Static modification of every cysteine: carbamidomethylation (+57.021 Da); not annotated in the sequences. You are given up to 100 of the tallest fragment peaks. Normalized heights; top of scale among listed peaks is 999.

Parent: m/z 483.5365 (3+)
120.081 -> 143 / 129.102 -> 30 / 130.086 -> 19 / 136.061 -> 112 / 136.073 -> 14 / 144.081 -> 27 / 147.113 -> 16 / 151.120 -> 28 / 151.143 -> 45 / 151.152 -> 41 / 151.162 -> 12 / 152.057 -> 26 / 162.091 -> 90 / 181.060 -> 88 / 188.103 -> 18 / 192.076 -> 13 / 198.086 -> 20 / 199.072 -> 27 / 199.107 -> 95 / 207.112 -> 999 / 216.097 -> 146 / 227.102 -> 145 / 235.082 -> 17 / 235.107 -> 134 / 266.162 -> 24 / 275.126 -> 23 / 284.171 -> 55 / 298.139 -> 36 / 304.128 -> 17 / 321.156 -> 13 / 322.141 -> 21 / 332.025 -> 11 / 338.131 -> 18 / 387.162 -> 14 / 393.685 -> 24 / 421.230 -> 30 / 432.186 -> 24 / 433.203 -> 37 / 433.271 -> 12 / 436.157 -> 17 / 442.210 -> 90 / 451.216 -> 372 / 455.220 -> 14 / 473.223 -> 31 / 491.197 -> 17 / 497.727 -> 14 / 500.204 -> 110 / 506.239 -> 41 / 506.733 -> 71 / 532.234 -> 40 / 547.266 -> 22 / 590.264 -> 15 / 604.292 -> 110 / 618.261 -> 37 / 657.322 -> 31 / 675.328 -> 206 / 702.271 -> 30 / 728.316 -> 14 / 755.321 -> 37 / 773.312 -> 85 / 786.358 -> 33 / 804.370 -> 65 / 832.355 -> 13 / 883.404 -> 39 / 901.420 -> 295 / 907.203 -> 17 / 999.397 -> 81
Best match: SFSQPEAGGS[Phospho]HHK
Certainty: firm, 99%
Chemical formula: C58H86N19O23P
Calculated mass: 1447.5882 Da
Precursor mass error: -0.3 ppm
Intensity explained: 74%
Bonds covered: 9 of 12
Taxon: Homo sapiens
Stretches of unproven order: S1-F2, P5-E6, G9-S10
Annotated peaks:
F immonium: 120.081
y1-H2O: 129.102
y1-NH3: 130.086
y1: 147.113
internal-SQ-CO: 188.103
internal-SQ-H2O: 198.086
internal-PE-CO: 199.107
a2: 207.112
internal-SQ: 216.097
internal-PE: 227.102
b2: 235.107
y2-H2O: 266.162
internal-HH: 275.126
y2: 284.171
internal-PEA: 298.139
b3-H2O: 304.128
b3: 322.141
y7++: 387.162
y3: 421.230
b4-H2O: 432.186
y9-H3PO4++: 451.216
y9-H2O++: 491.197
y9++: 500.204
y6-H3PO4: 604.292
y7-H3PO4: 675.328
y6: 702.271
y7: 773.312
b8-H2O: 786.358
b8: 804.370
y9-H3PO4: 901.420
y9: 999.397

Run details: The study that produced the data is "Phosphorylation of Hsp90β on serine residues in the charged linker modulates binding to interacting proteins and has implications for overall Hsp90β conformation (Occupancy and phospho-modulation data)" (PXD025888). Material from Homo sapiens was analysed. The peptides were measured on Orbitrap Fusion.